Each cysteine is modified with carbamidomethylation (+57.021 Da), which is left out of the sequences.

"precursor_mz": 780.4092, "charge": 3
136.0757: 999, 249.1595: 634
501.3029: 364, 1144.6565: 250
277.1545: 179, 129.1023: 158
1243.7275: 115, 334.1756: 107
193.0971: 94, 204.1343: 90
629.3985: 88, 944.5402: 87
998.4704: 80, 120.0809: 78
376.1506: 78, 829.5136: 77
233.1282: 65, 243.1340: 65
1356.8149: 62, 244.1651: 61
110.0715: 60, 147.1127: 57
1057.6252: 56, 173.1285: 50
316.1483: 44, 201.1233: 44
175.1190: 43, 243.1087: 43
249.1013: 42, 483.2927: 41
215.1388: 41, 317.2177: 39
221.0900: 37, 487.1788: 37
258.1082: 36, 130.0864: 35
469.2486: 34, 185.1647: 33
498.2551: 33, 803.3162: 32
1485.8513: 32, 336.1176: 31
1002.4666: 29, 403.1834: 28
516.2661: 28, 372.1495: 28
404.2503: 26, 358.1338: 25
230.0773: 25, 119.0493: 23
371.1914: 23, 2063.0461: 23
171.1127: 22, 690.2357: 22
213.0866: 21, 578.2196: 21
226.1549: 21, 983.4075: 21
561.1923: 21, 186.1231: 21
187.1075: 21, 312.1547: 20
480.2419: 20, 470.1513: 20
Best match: YLGYDNQELVSLDSLKPSLGK
Conf.: very strong, 99%
Runners-up: -
Error: +0.1 ppm
Cleavages seen: 15 of 20
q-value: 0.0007
Precursor neutral mass: 2338.206 Da
Residues the ladder does not order: Y1-L2, Y4-Q7, S14-L15
Fragment annotation:
- imm. Y, 136.0757
- a2, 249.1595
- y5, 501.3029
- y11, 1144.6565
- b2, 277.1545
- y1-H2O, 129.1023
- y12, 1243.7275
- b3, 334.1756
- int. GY-CO, 193.0971
- y2, 204.1343
- y6, 629.3985
- y9, 944.5402
- y8, 829.5136
- int. EL, 243.1340
- y13, 1356.8149
- y1, 147.1127
- y10, 1057.6252
- int. SL-CO, 173.1285
- int. SLD, 316.1483
- int. SL, 201.1233
- int. NQ, 243.1087
- y5-H2O, 483.2927
- int. EL-CO, 215.1388
- y3, 317.2177
- int. GY, 221.0900
- int. DNQE, 487.1788
- int. QE, 258.1082
- y1-NH3, 130.0864
- y14, 1485.8513
- int. GYD, 336.1176
- int. SLDS, 403.1834
- int. NQE, 372.1495
- y4, 404.2503
- int. DNQ, 358.1338
- int. DN, 230.0773
- int. QEL, 371.1914
- int. LG, 171.1127
- int. KP, 226.1549
- b8, 983.4075
- y2-H2O, 186.1231
- y2-NH3, 187.1075

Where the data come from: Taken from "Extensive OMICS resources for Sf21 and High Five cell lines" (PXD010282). Organisms in this study: Spodoptera frugiperda and Trichoplusia ni. Sample details: strain: Sf21; material: cells; extract: tryptic peptides, high pH reversed-phase prefractionated; method: MaxQuant Andromeda peak list, HCD FTMS. Digest: trypsin. These are deconvoluted peaks, so an ion of higher charge, the precursor included, can appear at its 1+ m/z.